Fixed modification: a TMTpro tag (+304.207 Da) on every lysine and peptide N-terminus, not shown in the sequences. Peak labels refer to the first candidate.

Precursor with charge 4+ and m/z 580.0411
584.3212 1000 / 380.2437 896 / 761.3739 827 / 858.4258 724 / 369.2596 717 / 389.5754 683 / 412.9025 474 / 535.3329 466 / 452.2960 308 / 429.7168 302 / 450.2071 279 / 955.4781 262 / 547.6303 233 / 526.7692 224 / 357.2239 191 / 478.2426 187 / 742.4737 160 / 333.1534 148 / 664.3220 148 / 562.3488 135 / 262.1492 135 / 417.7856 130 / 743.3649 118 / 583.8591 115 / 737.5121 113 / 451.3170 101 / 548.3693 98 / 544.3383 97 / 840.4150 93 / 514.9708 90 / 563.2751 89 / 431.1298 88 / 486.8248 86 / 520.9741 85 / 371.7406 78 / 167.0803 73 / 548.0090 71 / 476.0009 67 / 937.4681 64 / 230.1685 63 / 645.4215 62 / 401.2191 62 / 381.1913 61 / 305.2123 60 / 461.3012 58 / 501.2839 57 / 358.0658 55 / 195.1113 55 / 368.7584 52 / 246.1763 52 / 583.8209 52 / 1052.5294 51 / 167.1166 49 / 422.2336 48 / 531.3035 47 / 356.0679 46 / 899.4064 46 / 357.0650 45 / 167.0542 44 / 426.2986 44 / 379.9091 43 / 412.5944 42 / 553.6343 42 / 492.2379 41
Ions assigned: [(262.1492, "y2 +SR"), (492.2379, "y4 +TE"), (563.2751, "y5 +A"), (664.3220, "y6 +T"), (761.3739, "y7 +P"), (381.1913, "y7++"), (858.4258, "y8 +P"), (429.7168, "y8++"), (955.4781, "y9 +P"), (478.2426, "y9++"), (1052.5294, "y10 +P"), (526.7692, "y10++"), (737.5121, "b1 +K"), (369.2596, "b1++"), (417.7856, "b2++ +P"), (501.2839, "b3++ +S[Phospho]"), (743.3649, "y7-H2O"), (840.4150, "y8-H2O"), (937.4681, "y9-H2O"), (452.2960, "b3-H3PO4++"), (584.3212, "b5-H3PO4++"), (167.1166, "internal PP-CO"), (195.1113, "internal PP"), (305.2123, "intact tag")]
Possible peptides: {"KPS[Phospho]PS[Phospho]PPPPTATESR": 0.98}
Mods: phosphorylation on S3 and phosphorylation on S5 | Formula: C83[13C]14H161N21[15N]4O35P2 | Explained intensity: 51% | Bond coverage: 11 of 14 | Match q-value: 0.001 | Measured neutral mass: 2316.135 Da | Residues the ladder does not order: P4-S5, T12-E13, S14-R15

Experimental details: Sample details: fraction: 5. Enzyme: trypsin. Frag. method: HCD.